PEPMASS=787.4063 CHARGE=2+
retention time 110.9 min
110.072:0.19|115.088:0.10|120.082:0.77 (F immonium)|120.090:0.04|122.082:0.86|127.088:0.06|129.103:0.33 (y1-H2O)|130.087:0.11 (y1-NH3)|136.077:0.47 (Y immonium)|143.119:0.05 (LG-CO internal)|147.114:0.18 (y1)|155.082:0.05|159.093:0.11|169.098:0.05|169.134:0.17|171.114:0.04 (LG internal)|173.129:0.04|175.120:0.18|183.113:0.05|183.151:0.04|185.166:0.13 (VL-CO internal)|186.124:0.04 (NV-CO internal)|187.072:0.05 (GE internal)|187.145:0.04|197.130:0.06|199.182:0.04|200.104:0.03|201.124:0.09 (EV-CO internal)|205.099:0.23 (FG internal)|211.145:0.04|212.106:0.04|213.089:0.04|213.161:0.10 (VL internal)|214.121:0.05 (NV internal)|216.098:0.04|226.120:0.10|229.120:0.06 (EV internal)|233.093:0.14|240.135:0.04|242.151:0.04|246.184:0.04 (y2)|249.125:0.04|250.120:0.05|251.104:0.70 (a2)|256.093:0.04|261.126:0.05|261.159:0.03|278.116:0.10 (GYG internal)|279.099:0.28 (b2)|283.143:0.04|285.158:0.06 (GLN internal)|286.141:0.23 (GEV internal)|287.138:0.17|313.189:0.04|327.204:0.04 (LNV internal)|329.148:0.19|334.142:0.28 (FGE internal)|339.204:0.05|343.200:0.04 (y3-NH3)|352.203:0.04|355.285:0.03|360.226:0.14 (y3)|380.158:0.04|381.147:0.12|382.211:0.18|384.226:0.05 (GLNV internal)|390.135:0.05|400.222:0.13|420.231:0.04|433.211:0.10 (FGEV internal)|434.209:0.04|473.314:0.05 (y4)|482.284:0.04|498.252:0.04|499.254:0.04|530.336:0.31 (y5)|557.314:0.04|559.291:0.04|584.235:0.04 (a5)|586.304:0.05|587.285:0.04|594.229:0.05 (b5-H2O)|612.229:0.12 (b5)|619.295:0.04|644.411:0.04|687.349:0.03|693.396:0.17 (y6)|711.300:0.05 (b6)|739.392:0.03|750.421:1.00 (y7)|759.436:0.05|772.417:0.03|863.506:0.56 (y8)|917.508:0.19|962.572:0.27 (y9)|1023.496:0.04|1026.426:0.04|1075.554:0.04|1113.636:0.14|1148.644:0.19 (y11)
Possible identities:
  N(+0.98)YFGEVLGYGLNVK (confidence 0.99)
Formula: C74H108N16O22 | Theoretical neutral mass: 1572.7824 Da | Precursor error: +9.9 ppm | Explained intensity: 60% | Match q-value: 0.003 | Order not fixed by the main ion series: N1-Y2, G4-E5

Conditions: Species in the dataset: Ixodes scapularis and Oryctolagus cuniculus. The study identifies proteins forming the inner core layer of Ixodes scapularis attachment cement, aiming to find targets whose disruption would prevent tick feeding. Cement was isolated by laser-capture microdissection from cryosections of rabbit skin biopsies at sites where adult female ticks had been attached for 6 h or 24 h, and proteins were identified by LC-MS/MS, with unfed tick mouthparts used for comparison. Sample details: extract: urea protein extract, trypsin digest. Peptides were produced with trypsin as the protease. The peptides were measured on Q Exactive HF.